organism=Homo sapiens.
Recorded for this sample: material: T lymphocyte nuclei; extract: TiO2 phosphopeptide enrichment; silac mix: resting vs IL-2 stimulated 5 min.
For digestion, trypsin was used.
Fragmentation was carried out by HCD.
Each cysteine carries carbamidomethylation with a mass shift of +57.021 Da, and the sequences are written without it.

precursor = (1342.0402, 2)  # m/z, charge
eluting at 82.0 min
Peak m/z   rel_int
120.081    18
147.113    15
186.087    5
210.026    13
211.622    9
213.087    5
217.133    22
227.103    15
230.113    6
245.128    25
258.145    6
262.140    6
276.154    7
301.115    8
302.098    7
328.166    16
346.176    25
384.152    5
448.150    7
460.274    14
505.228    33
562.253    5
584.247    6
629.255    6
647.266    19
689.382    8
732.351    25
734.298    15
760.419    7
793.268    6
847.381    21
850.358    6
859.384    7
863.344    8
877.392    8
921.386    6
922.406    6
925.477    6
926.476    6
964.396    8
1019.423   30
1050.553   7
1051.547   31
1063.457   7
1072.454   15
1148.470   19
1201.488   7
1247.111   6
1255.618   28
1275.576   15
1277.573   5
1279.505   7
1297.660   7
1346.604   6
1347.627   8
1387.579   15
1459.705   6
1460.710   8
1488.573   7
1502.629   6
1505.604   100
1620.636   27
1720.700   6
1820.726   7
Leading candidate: GEDPFTSETVDPEMEGDDNLGGEDK (confidence 99%)
Modified residues: none | Bond coverage: 15 of 24 | Source protein: A-kinase anchor protein 8 (AKAP8, O43823) | Position in protein: 542-566 | Taxon: Homo sapiens | Stretches of unproven order: G1-D3, P4-T6, P12-E13, G16-D17, N19-L20, G21-E23
Ion assignments: [(120.081, "immonium F"), (147.113, "y1"), (213.087, "int. DP"), (217.133, "int. PF-CO"), (227.103, "int. PE"), (245.128, "int. PF"), (262.140, "y2"), (302.098, "b3"), (328.166, "int. PFT-H2O"), (346.176, "int. PFT"), (505.228, "y5"), (562.253, "int. PFTSE"), (629.255, "b6-H2O"), (647.266, "b6"), (732.351, "y7"), (734.298, "b7"), (847.381, "y8"), (863.344, "b8"), (964.396, "b9"), (1019.423, "y10"), (1063.457, "b10"), (1148.470, "y11"), (1279.505, "y12"), (1488.573, "y14-NH3"), (1505.604, "y14"), (1620.636, "y15")]